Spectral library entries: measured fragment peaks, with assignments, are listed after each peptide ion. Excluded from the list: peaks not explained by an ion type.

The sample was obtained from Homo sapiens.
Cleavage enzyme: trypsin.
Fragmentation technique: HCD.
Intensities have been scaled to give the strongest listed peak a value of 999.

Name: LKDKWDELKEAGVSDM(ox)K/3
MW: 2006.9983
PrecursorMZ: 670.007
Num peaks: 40
129.102 999 y1-H2O+
130.086 45 y1-NH3+
147.113 69 y1+
225.160 33 b2-NH3+
226.118 74 int GVS-H2O
230.150 98 y2-CH4SO+
242.186 118 b2+
244.129 90 int GVS
294.148 195 y2+
345.177 27 y3-CH4SO+
357.213 75 b3+
372.224 29 int KDK
409.174 30 y3+
430.207 28 int DKW
431.155 48 int WDE
432.208 86 y4-CH4SO+
485.307 50 b4+
490.738 29 y9++
496.207 117 y4+
545.234 33 int DKWD
578.819 37 b9++
588.298 132 y6-CH4SO+
643.340 34 b10++
648.674 29 p-CH4SO+++
652.294 85 y6+
659.335 125 y7-CH4SO+
723.334 118 y7+
786.415 42 b6+
788.382 101 y8-CH4SO+
826.403 37 y14++
834.366 32 y8-H2O+
851.920 101 y15-CH4SO++
883.917 46 y15++
887.462 29 a7+
915.454 92 b7+
916.471 107 y9-CH4SO+
980.468 53 y9+
1000.542 30 a8+
1010.530 44 b8-H2O+
1028.538 94 b8+
Probability: 0.99

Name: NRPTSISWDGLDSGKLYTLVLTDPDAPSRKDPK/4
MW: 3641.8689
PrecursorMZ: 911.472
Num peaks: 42
129.102 154 y1-H2O+
130.086 31 y1-NH3+
136.076 46 immonium Y
147.113 97 y1+
159.091 58 immonium W
213.087 30 int DP
226.155 114 y2-H2O+
244.165 999 y2+
254.125 36 b2-NH3+
271.151 71 b2+
400.228 36 int RKD
449.760 116 y8++
555.799 329 y10++
584.314 34 int PSRKD
669.371 88 b6+
756.401 85 b7+
827.477 69 y7+
862.802 36 y24+++
864.441 75 b16++
898.510 64 y8+
907.223 136 p-NH3++++
907.471 155 p-NH3++++ iso1
942.472 37 b8+
945.976 45 b17++
958.518 45 y17++
996.499 48 b18++
996.993 64 b18++ iso1
1044.025 33 b19-H2O++
1053.032 76 b19++
1053.538 121 b19++ iso1
1057.507 134 b9+
1102.570 95 b20++
1110.591 180 y10+
1114.522 68 b10+
1133.910 313 b31+++
1227.612 57 b11+
1258.636 32 b23-NH3++
1267.164 169 b23++
1326.668 51 y12+
1342.640 91 b12+
1373.192 39 b25++
1439.736 32 y13+
Probability: 0.99